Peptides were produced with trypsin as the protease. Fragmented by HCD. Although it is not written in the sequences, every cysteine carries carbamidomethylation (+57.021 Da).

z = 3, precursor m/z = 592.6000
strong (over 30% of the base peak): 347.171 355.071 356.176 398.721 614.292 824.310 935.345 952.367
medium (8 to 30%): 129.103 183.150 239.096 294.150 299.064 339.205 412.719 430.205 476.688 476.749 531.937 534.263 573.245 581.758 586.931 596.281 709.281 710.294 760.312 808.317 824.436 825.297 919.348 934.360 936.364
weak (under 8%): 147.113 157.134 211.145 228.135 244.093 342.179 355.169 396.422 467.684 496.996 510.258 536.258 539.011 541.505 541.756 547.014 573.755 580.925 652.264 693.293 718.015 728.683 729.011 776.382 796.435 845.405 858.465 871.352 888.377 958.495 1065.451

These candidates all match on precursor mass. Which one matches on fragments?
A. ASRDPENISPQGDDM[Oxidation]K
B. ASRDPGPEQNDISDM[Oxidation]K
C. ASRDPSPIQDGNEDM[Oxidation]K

C = ASRDPSPIQDGNEDM[Oxidation]K.

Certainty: high, 90%
Peak assignments:
ion	m/z
y1-H2O	129.103
y1	147.113
int. PI-CO	183.150
int. PI	211.145
int. QD	244.093
y2	294.150
int. PIQ	339.205
b7-H2O++	347.171
b7++	356.176
b8++	412.719
b4	430.205
y8-H2O++	467.684
y8++	476.688
b9++	476.749
b10++	534.263
y10-NH3++	573.245
y10++	581.758
precursor-NH3+++	586.931
b6-H2O	596.281
b6	614.292
y5	652.264
y6	709.281
y7-CH4SO	760.312
a8	796.435
y7	824.310
b8	824.436
y8-CH4SO	888.377
y8-H2O	934.360
y8-NH3	935.345
y8	952.367
y9	1065.451